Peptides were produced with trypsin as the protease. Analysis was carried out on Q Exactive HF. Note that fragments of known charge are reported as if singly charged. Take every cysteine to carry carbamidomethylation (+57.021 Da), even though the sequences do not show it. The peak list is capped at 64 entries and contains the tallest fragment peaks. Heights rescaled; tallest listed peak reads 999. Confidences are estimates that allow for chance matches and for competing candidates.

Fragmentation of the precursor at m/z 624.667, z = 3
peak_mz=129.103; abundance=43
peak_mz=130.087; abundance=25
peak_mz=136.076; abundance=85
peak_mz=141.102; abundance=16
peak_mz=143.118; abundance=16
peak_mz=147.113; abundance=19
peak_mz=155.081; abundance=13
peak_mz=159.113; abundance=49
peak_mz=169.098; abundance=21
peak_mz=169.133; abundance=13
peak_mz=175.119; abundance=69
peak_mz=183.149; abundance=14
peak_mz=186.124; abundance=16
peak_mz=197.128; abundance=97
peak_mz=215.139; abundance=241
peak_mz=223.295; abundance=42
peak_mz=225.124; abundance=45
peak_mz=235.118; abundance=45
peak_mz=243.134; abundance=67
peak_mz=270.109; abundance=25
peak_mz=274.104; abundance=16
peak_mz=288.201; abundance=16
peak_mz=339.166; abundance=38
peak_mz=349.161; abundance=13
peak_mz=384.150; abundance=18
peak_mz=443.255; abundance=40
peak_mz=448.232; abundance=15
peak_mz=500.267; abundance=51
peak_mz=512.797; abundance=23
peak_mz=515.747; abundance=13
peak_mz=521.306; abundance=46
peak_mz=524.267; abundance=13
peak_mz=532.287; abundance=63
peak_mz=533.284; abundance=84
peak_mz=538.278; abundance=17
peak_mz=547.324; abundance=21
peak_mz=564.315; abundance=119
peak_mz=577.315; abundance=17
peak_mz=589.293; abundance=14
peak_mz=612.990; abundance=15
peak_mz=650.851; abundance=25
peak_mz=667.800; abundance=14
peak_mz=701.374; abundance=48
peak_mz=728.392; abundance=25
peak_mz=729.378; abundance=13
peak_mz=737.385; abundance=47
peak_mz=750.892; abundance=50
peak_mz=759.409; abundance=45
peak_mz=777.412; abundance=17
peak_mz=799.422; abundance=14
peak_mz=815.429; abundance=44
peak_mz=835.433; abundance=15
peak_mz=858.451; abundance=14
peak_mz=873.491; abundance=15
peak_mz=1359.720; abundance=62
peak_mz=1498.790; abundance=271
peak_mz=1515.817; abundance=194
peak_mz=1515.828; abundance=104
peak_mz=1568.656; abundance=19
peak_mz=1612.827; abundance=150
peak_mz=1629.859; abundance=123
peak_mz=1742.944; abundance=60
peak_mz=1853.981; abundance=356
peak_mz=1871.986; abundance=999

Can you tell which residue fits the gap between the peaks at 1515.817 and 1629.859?
The step is 114.042; asparagine (N) has residue mass 114.043 and matches it.

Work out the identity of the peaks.
175.119 -> y(1), 533.284 -> y(4), 443.255 -> y(7)^2, 521.306 -> y(8)^2, 1515.817 -> y(12), 1629.859 -> y(13), 815.429 -> y(13)^2, 1742.944 -> y(14), 243.134 -> b(2), 512.797 -> y(8)-17^2, 577.315 -> y(9)-17^2, 650.851 -> y(10)-17^2, 701.374 -> y(11)-17^2, 1498.790 -> y(12)-17, 1612.827 -> y(13)-17, 225.124 -> b(2)-18, 339.166 -> b(3)-18, 215.139 -> a(2), 1871.986 -> precursor

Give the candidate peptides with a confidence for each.
1. ELNPTFERPVRPFNR (firm)